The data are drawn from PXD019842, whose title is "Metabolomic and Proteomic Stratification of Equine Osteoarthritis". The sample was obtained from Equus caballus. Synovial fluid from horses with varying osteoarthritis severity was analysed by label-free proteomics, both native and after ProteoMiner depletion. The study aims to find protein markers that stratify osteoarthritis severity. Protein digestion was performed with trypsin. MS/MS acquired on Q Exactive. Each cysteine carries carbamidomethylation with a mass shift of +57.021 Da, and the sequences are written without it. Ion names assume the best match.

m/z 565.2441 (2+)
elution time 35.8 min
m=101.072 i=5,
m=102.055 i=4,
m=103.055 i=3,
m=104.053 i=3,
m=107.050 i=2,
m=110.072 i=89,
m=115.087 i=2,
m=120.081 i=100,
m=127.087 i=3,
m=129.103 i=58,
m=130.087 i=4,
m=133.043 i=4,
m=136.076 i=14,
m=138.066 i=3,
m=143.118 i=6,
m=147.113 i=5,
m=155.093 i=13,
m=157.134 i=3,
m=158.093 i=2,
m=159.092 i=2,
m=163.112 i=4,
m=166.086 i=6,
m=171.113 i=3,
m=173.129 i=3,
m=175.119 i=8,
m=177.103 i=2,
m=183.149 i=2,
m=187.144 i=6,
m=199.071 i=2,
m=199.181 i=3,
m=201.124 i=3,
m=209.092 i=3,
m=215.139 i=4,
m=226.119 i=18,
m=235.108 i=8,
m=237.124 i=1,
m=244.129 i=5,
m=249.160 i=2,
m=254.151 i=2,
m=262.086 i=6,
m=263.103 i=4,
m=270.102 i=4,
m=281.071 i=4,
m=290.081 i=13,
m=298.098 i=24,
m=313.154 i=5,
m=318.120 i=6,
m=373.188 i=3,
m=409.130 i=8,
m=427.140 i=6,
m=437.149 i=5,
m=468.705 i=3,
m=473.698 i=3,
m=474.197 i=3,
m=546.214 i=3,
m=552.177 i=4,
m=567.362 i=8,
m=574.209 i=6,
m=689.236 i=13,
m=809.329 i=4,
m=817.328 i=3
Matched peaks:
Imm-E 102.055
Imm-H 110.072
Imm-F 120.081
Imm-C(cam) 133.043
y1 166.086
int FD-CO 235.108
int DK 244.129
int CE-CO 262.086
int FD 263.103
a2 270.102
int CE 290.081
b2 298.098
y2 313.154
b3-H2O 409.130
b3 427.140
int CEF 437.149
b7-H2O(2+) 473.698
b7-H2O(2+) iso1 474.197
a4 546.214
int CEFD 552.177
b4 574.209
b5 689.236
b6 817.328
Proposed peptide: HCEFDKFF
Confidence: 98%
Precursor mass error: +3.3 ppm; Explained intensity: 59%; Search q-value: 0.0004; Precursor neutral mass: 1128.474 Da; Cleavage: one end was not made by the enzyme